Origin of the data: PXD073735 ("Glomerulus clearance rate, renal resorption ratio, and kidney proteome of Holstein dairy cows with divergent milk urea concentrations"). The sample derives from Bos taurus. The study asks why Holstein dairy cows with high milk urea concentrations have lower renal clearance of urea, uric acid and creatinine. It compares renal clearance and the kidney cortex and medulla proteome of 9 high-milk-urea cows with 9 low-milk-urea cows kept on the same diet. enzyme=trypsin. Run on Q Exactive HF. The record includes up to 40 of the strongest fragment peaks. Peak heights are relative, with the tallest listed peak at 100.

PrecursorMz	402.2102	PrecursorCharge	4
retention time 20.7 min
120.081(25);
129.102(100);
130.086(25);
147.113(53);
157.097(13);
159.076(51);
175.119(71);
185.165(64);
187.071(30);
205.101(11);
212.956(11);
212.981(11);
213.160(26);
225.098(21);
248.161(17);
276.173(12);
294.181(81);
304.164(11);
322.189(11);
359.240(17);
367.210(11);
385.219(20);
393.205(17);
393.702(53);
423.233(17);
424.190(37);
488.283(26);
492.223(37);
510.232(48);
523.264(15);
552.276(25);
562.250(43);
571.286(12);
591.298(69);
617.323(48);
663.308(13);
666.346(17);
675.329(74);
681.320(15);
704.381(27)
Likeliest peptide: DAYDNVILDVELAR, 90%
Modifications: none; Molecular formula: C70H112N18O25; Theoretical neutral mass: 1604.8046 Da; Precursor error: +4.4 ppm; Protein match: Proline dehydrogenase 1, mitochondrial (PRODH, Q148G5); Position in protein: 418-431; Species: Bos taurus; Precursor neutral mass: 1604.812 Da; Residues the ladder does not order: D1-A2, Y3-D9, L12-A13
Fragment matches: y_1 (175.119) | y_3 (359.240) | y_4 (488.283) | y_5++ (294.181) | b_2 (187.071) | a_2 (159.076)